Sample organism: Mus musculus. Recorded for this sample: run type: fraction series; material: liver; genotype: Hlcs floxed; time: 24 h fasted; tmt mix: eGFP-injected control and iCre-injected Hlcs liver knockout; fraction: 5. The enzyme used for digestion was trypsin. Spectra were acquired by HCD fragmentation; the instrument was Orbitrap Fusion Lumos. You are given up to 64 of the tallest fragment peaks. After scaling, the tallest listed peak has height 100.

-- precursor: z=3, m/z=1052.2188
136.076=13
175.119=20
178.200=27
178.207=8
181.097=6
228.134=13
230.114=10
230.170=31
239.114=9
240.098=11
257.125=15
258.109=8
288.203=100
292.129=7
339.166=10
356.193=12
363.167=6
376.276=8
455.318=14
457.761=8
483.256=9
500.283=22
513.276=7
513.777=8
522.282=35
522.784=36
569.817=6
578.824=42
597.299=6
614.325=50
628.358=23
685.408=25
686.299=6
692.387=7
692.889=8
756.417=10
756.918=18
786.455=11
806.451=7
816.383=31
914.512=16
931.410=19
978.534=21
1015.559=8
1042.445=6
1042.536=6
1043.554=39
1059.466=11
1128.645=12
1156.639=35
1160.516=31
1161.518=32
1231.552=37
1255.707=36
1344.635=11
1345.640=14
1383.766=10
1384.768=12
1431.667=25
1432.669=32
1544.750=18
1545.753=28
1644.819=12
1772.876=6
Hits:
- K(+229.16)PTETQELVQQVLSLATQDSDNPDLR: 0.95
Mods: a TMT 6/10/11-plex tag on K1
Formula: C131[13C]4H225N36[15N]O49
Share of listed intensity explained: 88%
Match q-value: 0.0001
Protein: AP-1 complex subunit beta-1 (Ap1b1, O35643)
Protein's organism: Mus musculus
Measured neutral mass: 3153.635 Da
Residues whose order the peaks leave open: K1-P2, T3-E4, S20-D21, P23-D24
Peak assignments: 288.203 -> y2, 614.325 -> y5, 578.824 -> b8^2, 1043.554 -> b7, 1231.552 -> y11, 1255.707 -> b9, 522.784 -> b7^2+i, 522.282 -> b7^2, 1156.639 -> b8, 1432.669 -> y13+i, 1161.518 -> y10+i, 1160.516 -> y10, 816.383 -> y7, 230.170 -> tag ion, 1545.753 -> y14+i, 1431.667 -> y13, 685.408 -> b4, 628.358 -> b9^2, 500.283 -> y4, 175.119 -> y1, 931.410 -> y8, 1544.750 -> y14, 756.918 -> b11^2+i, 914.512 -> b6, 257.125 -> internal-QQ, 455.318 -> b2, 1345.640 -> y12+i, 228.134 -> internal-VQ, 1384.768 -> b10+i, 1128.645 -> a8, 356.193 -> internal-VQQ, 240.098 -> internal-QE-18, 1059.466 -> y9, 1344.635 -> y12, 786.455 -> b5, 1383.766 -> b10, 756.417 -> b11^2, 230.114 -> internal-TQ, 483.256 -> y4-17, 457.761 -> b6^2, 692.889 -> b10^2+i, 1015.559 -> a7, 258.109 -> internal-QE, 513.777 -> b7-18^2+i, 513.276 -> b7-18^2, 692.387 -> b10^2, 1042.445 -> y9-17, 597.299 -> y5-17, 569.817 -> b8-18^2, 686.299 -> internal-PTETQE